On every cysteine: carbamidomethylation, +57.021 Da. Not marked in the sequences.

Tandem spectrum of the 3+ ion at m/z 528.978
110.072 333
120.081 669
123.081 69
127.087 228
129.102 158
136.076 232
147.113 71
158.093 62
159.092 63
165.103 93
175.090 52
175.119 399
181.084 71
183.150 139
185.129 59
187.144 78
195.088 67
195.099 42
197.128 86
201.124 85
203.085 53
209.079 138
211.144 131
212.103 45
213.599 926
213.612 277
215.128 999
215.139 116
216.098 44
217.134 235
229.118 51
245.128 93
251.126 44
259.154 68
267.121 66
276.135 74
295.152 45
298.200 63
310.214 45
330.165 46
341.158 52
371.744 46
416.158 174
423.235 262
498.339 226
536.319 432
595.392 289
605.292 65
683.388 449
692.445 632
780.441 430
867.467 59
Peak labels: y6 692.445, y1 175.119, y5 595.392, immonium Y 136.076, y4 498.339, y5²⁺ 298.200, y1-NH3 158.093, b2 203.085, a2 175.090
Sequence: AMLLTSYLPPPLLR
Confidence in the match: 90%
Molecular formula: C75H125N17O18S | Bond coverage: 5 of 13 | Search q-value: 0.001 | Observed mass: 1583.912 Da | Order taken from the database: A1-M2, L3-L8, P11-L13

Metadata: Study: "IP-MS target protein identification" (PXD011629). The proteins were cleaved with trypsin. Acquired with HCD fragmentation.